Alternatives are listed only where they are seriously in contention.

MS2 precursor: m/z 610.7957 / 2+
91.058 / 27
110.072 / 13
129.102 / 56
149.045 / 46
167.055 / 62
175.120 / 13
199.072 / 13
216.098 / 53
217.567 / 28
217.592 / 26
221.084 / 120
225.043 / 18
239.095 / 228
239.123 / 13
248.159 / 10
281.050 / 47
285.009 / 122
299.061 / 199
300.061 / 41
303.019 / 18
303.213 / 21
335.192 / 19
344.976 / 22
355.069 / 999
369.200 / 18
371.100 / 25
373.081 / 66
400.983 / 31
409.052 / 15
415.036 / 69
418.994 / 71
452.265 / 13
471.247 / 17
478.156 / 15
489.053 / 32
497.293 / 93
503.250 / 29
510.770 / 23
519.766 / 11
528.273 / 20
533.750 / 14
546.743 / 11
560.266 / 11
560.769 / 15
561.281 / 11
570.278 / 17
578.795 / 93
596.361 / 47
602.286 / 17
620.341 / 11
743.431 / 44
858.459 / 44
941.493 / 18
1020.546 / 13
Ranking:
1. TNM[+15.9949]DFVGHRK - 0.90
Modifications: oxidation on M3
Theoretical neutral mass: 1219.5768 Da
Precursor error: +0.0 ppm
Protein: Protein HIRA (Hira, Q61666)
Observed mass: 1219.577 Da
Residues the ladder does not order: G7-H8, R9-K10
Peak labels: imm. H at 110.072, y1-H2O at 129.102, b2-NH3 at 199.072, b2 at 216.098, y2 at 303.213, y8-CH4SO²⁺ at 471.247, b4 at 478.156, y4 at 497.293, y8²⁺ at 503.250, y9-CH4SO²⁺ at 528.273, y9²⁺ at 560.266, prec-CH4SO²⁺ at 578.795, y5 at 596.361, prec-NH3²⁺ at 602.286, y6 at 743.431, y7 at 858.459, y8-CH4SO at 941.493

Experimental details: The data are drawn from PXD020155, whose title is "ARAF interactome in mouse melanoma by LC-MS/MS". Species: Mus musculus. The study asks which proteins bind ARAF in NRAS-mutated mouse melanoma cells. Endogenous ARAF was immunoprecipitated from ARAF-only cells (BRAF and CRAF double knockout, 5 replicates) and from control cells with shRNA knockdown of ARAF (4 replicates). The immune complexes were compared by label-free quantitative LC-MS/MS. The sample: strain: NRAS-mutated mouse melanoma cells; material: cultured melanoma cells; medium: HAM F-12 with 10% fetal bovine serum; extract: anti-ARAF immunoprecipitation, on-bead tryptic digest. The protease here was trypsin. Run on Q Exactive HF-X, fragmented with HCD.